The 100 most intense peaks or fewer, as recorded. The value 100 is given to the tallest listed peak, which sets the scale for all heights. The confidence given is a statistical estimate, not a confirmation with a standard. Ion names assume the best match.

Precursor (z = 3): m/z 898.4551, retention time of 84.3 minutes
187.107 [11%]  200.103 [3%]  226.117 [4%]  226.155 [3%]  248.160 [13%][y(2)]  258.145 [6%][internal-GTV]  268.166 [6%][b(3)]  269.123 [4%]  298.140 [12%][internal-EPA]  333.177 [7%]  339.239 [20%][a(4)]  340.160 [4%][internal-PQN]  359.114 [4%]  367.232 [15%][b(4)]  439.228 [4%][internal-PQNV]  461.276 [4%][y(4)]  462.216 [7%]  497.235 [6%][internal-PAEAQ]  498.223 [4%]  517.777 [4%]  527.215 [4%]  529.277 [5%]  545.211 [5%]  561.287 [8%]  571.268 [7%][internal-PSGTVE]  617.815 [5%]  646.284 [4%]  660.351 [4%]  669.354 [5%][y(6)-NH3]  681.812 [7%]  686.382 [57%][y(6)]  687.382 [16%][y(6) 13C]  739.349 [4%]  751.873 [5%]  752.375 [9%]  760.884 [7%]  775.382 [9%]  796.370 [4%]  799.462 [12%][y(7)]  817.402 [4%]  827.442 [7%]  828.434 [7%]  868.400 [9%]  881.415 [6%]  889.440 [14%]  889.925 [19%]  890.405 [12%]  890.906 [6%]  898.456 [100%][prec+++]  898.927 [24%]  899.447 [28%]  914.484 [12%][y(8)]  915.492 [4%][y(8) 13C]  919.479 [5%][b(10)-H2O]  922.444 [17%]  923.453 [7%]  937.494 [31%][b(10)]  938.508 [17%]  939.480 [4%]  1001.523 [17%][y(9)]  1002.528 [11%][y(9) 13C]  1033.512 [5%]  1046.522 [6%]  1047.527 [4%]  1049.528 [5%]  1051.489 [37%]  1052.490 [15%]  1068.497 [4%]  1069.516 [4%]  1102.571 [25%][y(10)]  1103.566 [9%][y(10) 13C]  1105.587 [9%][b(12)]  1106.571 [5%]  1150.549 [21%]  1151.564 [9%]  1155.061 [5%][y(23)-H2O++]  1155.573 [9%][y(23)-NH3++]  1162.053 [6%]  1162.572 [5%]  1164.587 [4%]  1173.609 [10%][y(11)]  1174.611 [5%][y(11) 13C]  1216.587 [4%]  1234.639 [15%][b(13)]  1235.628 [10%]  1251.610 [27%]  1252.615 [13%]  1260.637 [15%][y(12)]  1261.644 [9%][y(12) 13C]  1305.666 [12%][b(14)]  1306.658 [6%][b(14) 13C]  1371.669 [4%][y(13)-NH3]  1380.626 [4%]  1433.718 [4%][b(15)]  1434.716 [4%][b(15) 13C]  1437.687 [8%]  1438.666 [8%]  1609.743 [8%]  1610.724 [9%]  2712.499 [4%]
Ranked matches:
#1 LGPVPSGTVEPAEAQSATSDLPQNVTK (very strong, 99%)
PTMs: none
Chemical formula: C115H189N31O43
Theoretical neutral mass: 2692.3556 Da
Error: -4.5 ppm
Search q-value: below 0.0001
Order not fixed by the main ion series: L1-P3, P5-E10, P11-A12, P22-Q23, N24-V25, T26-K27

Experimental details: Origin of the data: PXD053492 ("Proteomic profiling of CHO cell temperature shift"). The sample material stems from Cricetulus griseus. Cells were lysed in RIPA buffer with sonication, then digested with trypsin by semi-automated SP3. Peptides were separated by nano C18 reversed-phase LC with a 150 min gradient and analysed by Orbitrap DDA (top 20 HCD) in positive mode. Experimental condition: strain: CHO-K1 (monoclonal antibody producing); material: cells; medium: SFM-II; treatment: 37 °C (no shift). The sample was digested using trypsin. Instrument used: Orbitrap Eclipse. Fragmentation used: HCD.